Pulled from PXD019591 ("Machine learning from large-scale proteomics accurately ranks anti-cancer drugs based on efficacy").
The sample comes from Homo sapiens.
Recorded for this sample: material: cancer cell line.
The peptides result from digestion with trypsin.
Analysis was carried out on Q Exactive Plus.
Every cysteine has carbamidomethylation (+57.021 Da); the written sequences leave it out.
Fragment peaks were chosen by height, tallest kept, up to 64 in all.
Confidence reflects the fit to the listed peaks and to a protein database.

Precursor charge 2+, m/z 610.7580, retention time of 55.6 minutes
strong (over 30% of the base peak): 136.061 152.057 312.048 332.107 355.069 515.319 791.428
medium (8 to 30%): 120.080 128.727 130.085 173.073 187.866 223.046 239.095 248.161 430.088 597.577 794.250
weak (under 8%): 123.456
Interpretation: S[Phospho]MMFEPGLTK
Assignment confidence: very likely
Modifications: phosphorylation on S1
Theoretical neutral mass: 1219.5018 Da
Mass error: -0.3 ppm
Matched intensity: 44%
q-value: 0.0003
Neutral mass: 1219.501 Da
Residues the ladder does not order: S1-M3, F4-E5, P6-L8, T9-K10
Peak assignments: 248.161: y2, 515.319: y5, 791.428: y7, 430.088: b3, 130.085: y1-NH3, 332.107: b3-H3PO4, 120.080: imm F